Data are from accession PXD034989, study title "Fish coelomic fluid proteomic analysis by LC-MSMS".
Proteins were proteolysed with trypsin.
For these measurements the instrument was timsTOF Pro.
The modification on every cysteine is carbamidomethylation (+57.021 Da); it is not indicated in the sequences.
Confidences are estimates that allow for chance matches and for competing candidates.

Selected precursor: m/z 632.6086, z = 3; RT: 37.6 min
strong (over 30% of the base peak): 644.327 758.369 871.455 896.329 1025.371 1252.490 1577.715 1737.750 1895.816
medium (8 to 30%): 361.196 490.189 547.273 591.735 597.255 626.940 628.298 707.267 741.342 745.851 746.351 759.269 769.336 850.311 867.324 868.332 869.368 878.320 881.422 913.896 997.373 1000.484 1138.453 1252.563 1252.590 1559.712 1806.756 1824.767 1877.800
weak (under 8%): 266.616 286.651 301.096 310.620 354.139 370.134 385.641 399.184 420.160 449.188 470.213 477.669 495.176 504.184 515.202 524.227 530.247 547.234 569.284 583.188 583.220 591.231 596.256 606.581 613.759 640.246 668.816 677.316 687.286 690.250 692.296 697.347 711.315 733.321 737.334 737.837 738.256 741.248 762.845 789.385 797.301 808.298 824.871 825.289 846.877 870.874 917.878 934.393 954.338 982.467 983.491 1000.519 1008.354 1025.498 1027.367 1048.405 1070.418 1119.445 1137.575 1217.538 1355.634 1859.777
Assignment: ASCSHTDHELNPWWR - very strong, 99%
Theoretical neutral mass: 1894.8169 Da | Error: -6.8 ppm | Backbone bonds with an ion: 13 of 14 | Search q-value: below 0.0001 | Observed mass: 1894.804 Da | Order not shown by the fragments: W14-R15
Fragment ions:
mz,ion
361.20,y2
547.27,y3
644.33,y4
758.37,y5
871.46,y6
1000.48,y7
569.28,y8²⁺
1252.59,y9
677.32,y10²⁺
745.85,y11²⁺
1577.72,y12
1737.75,y13
869.37,y13²⁺
1824.77,y14
759.27,b7
896.33,b8
1025.37,b9
1138.45,b10
1252.49,b11
530.25,y3-NH3
741.34,y5-NH3
737.33,y11-NH3²⁺
1559.71,y12-H2O
1806.76,y14-H2O
301.10,b3-H2O
741.25,b7-H2O
878.32,b8-H2O
504.18,b9-H2O²⁺
868.33,a8
997.37,a9
626.94,prec-NH3³⁺
1895.82,prec
354.14,HTD internal
470.21,PWW internal
737.84,y11-NH3²⁺+i
746.35,y11²⁺+i